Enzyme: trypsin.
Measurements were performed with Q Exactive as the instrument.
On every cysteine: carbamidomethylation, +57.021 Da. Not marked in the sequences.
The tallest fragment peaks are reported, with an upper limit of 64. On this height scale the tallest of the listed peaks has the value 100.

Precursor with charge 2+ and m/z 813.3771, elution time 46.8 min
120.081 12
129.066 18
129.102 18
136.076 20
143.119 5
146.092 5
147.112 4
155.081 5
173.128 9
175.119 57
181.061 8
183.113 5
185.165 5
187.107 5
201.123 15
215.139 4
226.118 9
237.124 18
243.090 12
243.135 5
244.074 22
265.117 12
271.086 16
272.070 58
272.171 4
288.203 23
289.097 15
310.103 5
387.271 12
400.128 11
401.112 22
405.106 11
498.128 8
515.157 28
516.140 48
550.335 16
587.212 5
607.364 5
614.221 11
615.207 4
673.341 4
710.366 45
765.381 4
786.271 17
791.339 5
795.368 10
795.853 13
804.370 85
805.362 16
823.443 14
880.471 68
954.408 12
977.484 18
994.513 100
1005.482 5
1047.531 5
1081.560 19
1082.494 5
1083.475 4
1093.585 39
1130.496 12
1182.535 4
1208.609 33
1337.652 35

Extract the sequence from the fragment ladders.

The precursor ion at m/z 813.3771 carries charge 2+, so its neutral mass is 1624.740 Da.

The y ladder begins at 19.018 (water plus a proton) and is read from the C-terminus:
y1 175.119: +156.101 = R
y2 288.203: +113.084 = L/I
y3 387.271: +99.068 = V
y4 550.335: +163.064 = Y
y5 710.366: +160.031 = C(+57.02)
y6 823.443: +113.077 = L/I
y7 880.471: +57.028 = G
y8 994.513: +114.042 = N
y9 1093.585: +99.072 = V
y10 1208.609: +115.024 = D
y11 1337.652: +129.043 = E
From the last y ion to the intact peptide (MH+): 288.09 = a mass that would fit C(+57.02) + Q

Combined: [288.09 Da]EDVNGLCYVLR. These steps give only the mass of each gap. L = Leu or Ile.

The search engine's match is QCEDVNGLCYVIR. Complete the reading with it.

288.09 = QC[Carbamidomethyl] (calculated 288.089)
Whole peptide: calculated 1624.734 Da, measured 1624.740.

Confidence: secure, 99%
Annotation:
- 136.076: Imm-Y
- 175.119: y1
- 271.086: b2-H2O
- 272.070: b2-NH3
- 288.203: y2
- 289.097: b2
- 387.271: y3
- 400.128: b3-H2O
- 401.112: b3-NH3
- 405.106: int. CED
- 515.157: b4-H2O
- 516.140: b4-NH3
- 550.335: y4
- 614.221: b5-H2O
- 615.207: b5-NH3
- 710.366: y5
- 786.271: b7-NH3
- 804.370: prec-H2O 2+
- 823.443: y6
- 880.471: y7
- 977.484: y8-NH3
- 994.513: y8
- 1093.585: y9
- 1208.609: y10
- 1337.652: y11